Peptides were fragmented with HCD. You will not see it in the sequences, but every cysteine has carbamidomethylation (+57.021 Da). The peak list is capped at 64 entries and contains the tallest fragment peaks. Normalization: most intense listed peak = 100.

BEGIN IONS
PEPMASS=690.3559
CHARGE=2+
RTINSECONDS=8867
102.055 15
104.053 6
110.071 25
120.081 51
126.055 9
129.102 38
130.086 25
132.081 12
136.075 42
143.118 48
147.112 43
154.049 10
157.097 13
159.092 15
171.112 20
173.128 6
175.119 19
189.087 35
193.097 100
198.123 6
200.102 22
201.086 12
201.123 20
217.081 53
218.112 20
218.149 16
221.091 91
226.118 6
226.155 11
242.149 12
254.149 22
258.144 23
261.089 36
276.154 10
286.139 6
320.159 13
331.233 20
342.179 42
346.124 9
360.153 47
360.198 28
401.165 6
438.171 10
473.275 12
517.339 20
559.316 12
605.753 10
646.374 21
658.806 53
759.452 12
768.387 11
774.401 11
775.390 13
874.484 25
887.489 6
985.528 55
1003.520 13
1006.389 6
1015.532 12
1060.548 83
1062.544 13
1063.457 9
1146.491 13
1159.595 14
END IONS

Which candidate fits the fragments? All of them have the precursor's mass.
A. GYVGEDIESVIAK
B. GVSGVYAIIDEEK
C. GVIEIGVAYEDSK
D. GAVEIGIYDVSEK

Candidate A.

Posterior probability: 99%
Assignments: {"Imm-E": 102.06, "y1-H2O": 129.10, "y1-NH3": 130.09, "Imm-Y": 136.08, "y1": 147.11, "internal VG": 157.10, "internal ES-CO": 189.09, "a2": 193.10, "y2-NH3": 201.12, "internal ES": 217.08, "y2": 218.15, "b2": 221.09, "internal VGE": 286.14, "b3": 320.16, "y3": 331.23, "internal VGED": 401.17, "y6": 646.37, "y7": 759.45, "y8": 874.48, "y9": 1003.52, "y10": 1060.55}